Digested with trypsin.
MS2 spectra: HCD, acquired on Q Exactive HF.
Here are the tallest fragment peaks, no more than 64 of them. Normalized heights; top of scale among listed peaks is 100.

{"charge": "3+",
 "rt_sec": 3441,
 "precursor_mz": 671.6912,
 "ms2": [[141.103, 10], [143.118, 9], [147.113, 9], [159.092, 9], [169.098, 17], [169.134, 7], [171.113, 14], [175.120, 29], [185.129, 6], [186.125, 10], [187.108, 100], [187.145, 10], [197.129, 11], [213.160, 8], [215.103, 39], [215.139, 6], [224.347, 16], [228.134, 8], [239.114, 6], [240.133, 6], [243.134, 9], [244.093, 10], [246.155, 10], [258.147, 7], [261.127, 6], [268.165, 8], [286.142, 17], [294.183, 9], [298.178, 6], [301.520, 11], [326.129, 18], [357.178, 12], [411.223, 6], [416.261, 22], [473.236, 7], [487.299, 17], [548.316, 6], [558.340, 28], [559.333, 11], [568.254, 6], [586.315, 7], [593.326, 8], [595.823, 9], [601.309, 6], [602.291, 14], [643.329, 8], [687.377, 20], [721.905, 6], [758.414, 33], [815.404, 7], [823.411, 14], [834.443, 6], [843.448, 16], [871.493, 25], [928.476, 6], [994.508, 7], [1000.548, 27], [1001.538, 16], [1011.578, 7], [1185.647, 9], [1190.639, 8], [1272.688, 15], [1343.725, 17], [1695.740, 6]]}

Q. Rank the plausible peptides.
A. DVLGDAVASK[+57.0215]ELAEAAGLAR, probability 90%

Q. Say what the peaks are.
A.
187.108	a_2+
215.103	b_2+
758.414	y_8+
175.120	y_1+
558.340	y_6+
1000.548	y_10+
871.493	y_9+
416.261	y_4+
687.377	y_7+
1343.725	y_13+
487.299	y_5+
286.142	int(LGD)
843.448	y_17++
1272.688	y_12+
171.113	int(LG)
357.178	int(LGDA)
244.093	int(GDA)
246.155	y_2+
143.118	int(LG-CO)
1185.647	y_11+
243.134	int(EL)
593.326	y_11++
213.160	int(VL)
258.147	int(VAS)
473.236	int(ASK[+57.0215]E)
215.139	int(EL-CO)
185.129	int(LA)
240.133	int(VAS-H2O)
834.443	y_17-H2O++
721.905	y_14++

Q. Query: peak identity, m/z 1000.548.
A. m/z 1000.548 is y_10+: the last 10 residues (ELAEAAGLAR), charge 1+.

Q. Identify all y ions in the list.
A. y1, y2, y4, y5, y6, y7, y8, y9, y10, y11, y12, y13, y14 and y17.